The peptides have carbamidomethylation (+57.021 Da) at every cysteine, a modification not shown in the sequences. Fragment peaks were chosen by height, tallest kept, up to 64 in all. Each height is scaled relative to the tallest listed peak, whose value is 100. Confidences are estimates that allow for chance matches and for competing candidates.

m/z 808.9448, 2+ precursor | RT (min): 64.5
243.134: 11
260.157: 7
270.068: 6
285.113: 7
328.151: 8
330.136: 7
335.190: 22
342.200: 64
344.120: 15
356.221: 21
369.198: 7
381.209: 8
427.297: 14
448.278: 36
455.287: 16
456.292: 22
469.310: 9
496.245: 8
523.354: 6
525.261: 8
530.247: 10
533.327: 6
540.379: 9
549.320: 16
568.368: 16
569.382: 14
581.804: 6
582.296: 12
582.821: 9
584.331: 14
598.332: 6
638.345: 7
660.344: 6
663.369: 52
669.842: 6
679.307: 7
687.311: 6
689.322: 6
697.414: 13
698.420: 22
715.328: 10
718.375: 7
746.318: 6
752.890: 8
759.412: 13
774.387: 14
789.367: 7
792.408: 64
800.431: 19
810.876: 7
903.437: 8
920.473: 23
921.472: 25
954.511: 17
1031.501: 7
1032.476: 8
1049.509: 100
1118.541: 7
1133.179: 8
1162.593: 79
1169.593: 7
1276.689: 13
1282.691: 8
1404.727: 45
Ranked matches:
1. VLEILEQENTITSK | very high
Molecular formula: C70H121N17O26 | Bond coverage: 11 of 13 | Protein: ATP-binding cassette, subfamily B, MsbA (SAMN05444388_10396, A0A1M5KJ47) | Species: Flavobacterium johnsoniae | Neutral mass: 1615.875 Da | Order taken from the database: T12-K14
Fragment ions: 1049.509 is y9, 1162.593 is y10, 342.200 is b3, 792.408 is y7, 663.369 is y6, 1404.727 is y12, 448.278 is y4, 921.472 is y8 iso1, 920.473 is y8, 335.190 is y3, 356.221 is LEI internal, 800.431 is parent-NH3^2+, 954.511 is b8, 549.320 is y5, 455.287 is b4, 568.368 is b5, 774.387 is y7-H2O, 697.414 is b6, 759.412 is y13^2+, 243.134 is LE internal, 540.379 is a5, 1282.691 is b11, 525.261 is y9^2+, 1032.476 is y9-NH3, 903.437 is y8-NH3, 1169.593 is b10, 638.345 is y11^2+, 1031.501 is y9-H2O, 581.804 is y10^2+

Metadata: This one is from Flavobacterium johnsoniae. Sample conditions: medium: CYE medium. The protease here was trypsin. Instrument: timsTOF Pro.